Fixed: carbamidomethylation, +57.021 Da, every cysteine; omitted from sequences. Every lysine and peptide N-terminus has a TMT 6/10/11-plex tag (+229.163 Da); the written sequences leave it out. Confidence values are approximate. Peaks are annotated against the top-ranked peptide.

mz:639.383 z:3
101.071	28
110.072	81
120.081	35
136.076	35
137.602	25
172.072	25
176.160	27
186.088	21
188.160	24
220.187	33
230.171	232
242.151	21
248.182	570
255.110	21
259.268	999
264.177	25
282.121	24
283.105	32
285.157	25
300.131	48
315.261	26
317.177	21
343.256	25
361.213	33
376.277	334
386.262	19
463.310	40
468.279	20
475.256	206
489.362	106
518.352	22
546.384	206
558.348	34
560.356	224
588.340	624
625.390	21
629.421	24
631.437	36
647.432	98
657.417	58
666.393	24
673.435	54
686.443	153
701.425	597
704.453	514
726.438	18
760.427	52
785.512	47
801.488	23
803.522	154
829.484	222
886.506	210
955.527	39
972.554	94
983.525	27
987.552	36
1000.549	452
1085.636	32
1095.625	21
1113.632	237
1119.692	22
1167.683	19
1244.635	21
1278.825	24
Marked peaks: 376.277 [y1], 489.362 [y2], 546.384 [y3], 647.432 [y4], 704.453 [y5], 803.522 [y6], 361.213 [b1], 475.256 [b2], 588.340 [b3], 701.425 [b4], 829.484 [b5], 886.506 [b6], 1000.549 [b7], 1113.632 [b8], 629.421 [y4-H2O], 686.443 [y5-H2O], 785.512 [y6-H2O], 983.525 [b7-NH3], 1095.625 [b8-H2O], 673.435 [a4], 801.488 [a5], 972.554 [a7], 1085.636 [a8], 172.072 [GN internal], 186.088 [QG internal], 242.151 [IQ internal], 285.157 [GNL internal], 300.131 [QGN internal], 101.071 [imm. Q], 230.171 [intact tag]
Putative peptide: MNIIQGNLVGTGLK (confidence 0.99)
Formula: C79[13C]8H152N20[15N]2O23S; Theoretical neutral mass: 1915.1330 Da; Matched intensity: 64%; Source protein: 6,7-dimethyl-8-ribityllumazine synthase (ribH, P11998); Protein's organism: Bacillus subtilis; Precursor neutral mass: 1915.127 Da

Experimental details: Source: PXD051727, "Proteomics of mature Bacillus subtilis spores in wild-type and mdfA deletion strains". The sample was prepared from Bacillus subtilis PY79. Protease used: trypsin. These spectra were measured on Orbitrap Fusion.